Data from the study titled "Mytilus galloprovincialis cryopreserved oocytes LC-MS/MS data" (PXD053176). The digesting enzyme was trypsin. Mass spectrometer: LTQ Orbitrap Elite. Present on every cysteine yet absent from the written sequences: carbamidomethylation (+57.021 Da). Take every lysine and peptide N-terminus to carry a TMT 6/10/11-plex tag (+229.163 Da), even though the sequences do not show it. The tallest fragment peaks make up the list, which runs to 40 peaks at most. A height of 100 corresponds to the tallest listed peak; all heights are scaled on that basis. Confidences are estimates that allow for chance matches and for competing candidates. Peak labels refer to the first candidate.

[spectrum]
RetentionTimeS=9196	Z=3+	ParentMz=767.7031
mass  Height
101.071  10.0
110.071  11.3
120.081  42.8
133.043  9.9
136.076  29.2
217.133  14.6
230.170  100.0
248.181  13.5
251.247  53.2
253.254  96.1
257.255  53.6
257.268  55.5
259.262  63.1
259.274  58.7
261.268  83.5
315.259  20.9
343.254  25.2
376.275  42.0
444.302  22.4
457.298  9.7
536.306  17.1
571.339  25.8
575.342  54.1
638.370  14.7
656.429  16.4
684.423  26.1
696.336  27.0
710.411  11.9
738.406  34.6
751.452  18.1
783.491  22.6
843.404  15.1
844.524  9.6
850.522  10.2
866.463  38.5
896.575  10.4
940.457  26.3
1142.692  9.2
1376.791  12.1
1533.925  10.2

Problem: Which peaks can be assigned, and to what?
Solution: y(1) +K at 376.275 | y(2) +C at 536.306 | y(3) +C at 696.336 | y(4) +F at 843.404 | y(5) +P at 940.457 | b(1) +L at 343.254 | b(2) +T at 444.302 | b(3) +M at 575.342 | b(4) +Y at 738.406 | b(5) +Q at 866.463 | a(1) at 315.259 | a(4) at 710.411 | Imm-Q at 101.071 | Imm-F at 120.081 | Imm-C(cam) at 133.043 | Imm-Y at 136.076 | cleaved tag at 230.170

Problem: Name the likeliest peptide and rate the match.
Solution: LTMYQFTSCPFCCK - confident, 99%

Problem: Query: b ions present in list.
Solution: b1, b2, b3, b4 and b5.

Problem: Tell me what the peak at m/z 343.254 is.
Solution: m/z 343.254 is due to b(1), that is, the first residue (L), charge 1+.

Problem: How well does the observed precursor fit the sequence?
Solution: m/z calculated: 767.7029. Resulting error: +0.3 ppm.

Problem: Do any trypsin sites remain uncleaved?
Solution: No.